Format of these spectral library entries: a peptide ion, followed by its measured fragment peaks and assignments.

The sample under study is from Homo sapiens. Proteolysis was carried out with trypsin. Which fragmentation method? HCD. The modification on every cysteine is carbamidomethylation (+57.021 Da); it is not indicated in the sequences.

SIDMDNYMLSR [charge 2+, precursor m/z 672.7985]
{110.072, 0.05}
{120.081, 0.02}
{128.108, 0.06}
{129.103, 0.05}
{130.087, 0.02}
{136.076, 0.02} = imm. Y
{147.113, 0.04}
{169.134, 0.04}
{171.077, 0.04}
{173.129, 1.00} = a2
{175.119, 0.09} = y1
{185.165, 0.02}
{187.144, 0.02}
{201.124, 0.18} = b2
{217.137, 0.02}
{219.081, 0.06} = internal DM-28
{221.074, 0.08}
{247.075, 0.02} = internal DM
{251.151, 0.02}
{253.093, 0.02}
{262.151, 0.11} = y2
{291.168, 0.04}
{316.151, 0.14} = b3
{357.076, 0.27}
{359.069, 0.02}
{375.236, 0.07} = y3
{385.071, 0.20}
{387.069, 0.04}
{498.154, 0.02}
{506.276, 0.08} = y4
{619.307, 0.02}
{636.413, 0.02}
{669.343, 0.07} = y5
{747.362, 0.16}
{783.385, 0.11} = y6
{846.438, 0.07}
{847.430, 0.02}
{898.416, 0.07} = y7
{1029.459, 0.07} = y8
{1144.480, 0.13} = y9
Estimated confidence: confident, 99%

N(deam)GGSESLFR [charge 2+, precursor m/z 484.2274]
{102.055, 0.12} = imm. E
{117.066, 0.10}
{120.081, 0.21} = imm. F
{127.050, 0.14}
{129.102, 0.25}
{130.086, 0.14}
{136.075, 0.15}
{143.117, 0.26}
{145.060, 0.46} = a2
{147.112, 0.22}
{173.055, 0.62} = b2
{175.119, 0.56} = y1
{185.055, 0.09}
{199.071, 0.11} = internal SE-18
{199.180, 0.33}
{201.123, 0.12} = internal SL
{215.138, 0.08}
{217.081, 0.11} = internal SE
{227.175, 0.08}
{230.077, 0.20} = b3
{272.170, 0.09}
{299.097, 0.12} = b4-18
{305.159, 0.15} = y2-17
{322.186, 0.30} = y2
{360.685, 0.13} = y6-18^2
{385.256, 0.18}
{389.196, 0.08} = y7-18^2
{435.269, 0.23} = y3
{500.280, 0.08}
{522.302, 1.00} = y4
{611.309, 0.08}
{628.340, 0.21}
{633.333, 0.16} = y5-18
{651.344, 0.64} = y5
{738.376, 0.48} = y6
{743.367, 0.52}
{795.396, 0.62} = y7
{852.414, 0.26} = y8
{853.430, 0.09}
{856.452, 0.11}
Estimated confidence: confident, 99%

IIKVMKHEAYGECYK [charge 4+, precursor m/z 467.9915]
{102.056, 0.18} = imm. E
{129.103, 0.88} = y1-18
{130.065, 0.17}
{130.086, 0.12} = y1-17
{136.076, 1.00} = imm. Y
{137.117, 0.58}
{147.113, 0.19} = y1
{155.127, 0.22}
{159.092, 0.32}
{185.127, 0.23}
{199.181, 0.40} = a2
{223.108, 0.36}
{261.162, 0.63}
{310.177, 0.21} = y2
{321.237, 0.36}
{369.684, 0.46}
{395.900, 0.17}
{417.211, 0.15}
{450.280, 0.29}
{457.745, 0.27}
{461.899, 0.15}
{462.232, 0.16}
{470.207, 0.38} = y3
{521.317, 0.42}
{525.811, 0.12} = b9^2
{548.262, 0.24} = y13^3
{576.303, 0.23}
{580.276, 0.21}
{585.955, 0.15} = y14^3
{599.250, 0.13} = y4
{633.337, 0.15}
{636.345, 0.59}
{656.270, 0.61} = y5
{657.834, 0.20}
{752.319, 0.12}
{757.840, 0.24} = y12^2
{758.347, 0.25} = y12^2 13C
{796.398, 0.31}
{819.336, 0.20} = y6
{881.381, 0.40}
Estimated confidence: confident, 99%

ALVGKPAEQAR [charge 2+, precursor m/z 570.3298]
{102.054, 0.03} = imm. E
{129.102, 0.41}
{147.112, 0.02}
{157.133, 0.20} = a2
{169.060, 0.02}
{175.118, 0.03} = y1
{185.128, 0.31} = b2
{186.123, 0.28} = internal GK
{187.071, 0.03}
{239.174, 0.02}
{242.186, 0.03}
{243.109, 0.01}
{284.196, 0.04} = b3
{285.191, 0.08} = internal VGK
{298.103, 0.02}
{336.176, 0.07} = y6^2
{341.217, 0.02} = b4
{355.124, 0.02}
{374.214, 0.03} = y3
{394.174, 0.02}
{400.223, 0.05} = y7^2
{428.734, 0.05} = y8^2
{478.268, 0.10} = y9^2
{523.217, 0.02}
{534.811, 0.04} = y10^2
{574.293, 0.03} = y5
{652.257, 0.04}
{654.322, 0.03} = y6-17
{671.345, 1.00} = y6
{748.368, 0.02}
{749.370, 0.03}
{799.439, 0.06} = y7
{822.361, 0.03}
{823.364, 0.04}
{832.409, 0.02}
{839.432, 0.02} = y8-17
{856.461, 0.38} = y8
{896.408, 0.02}
{897.421, 0.03}
{955.528, 0.17} = y9
Estimated confidence: confident, 99%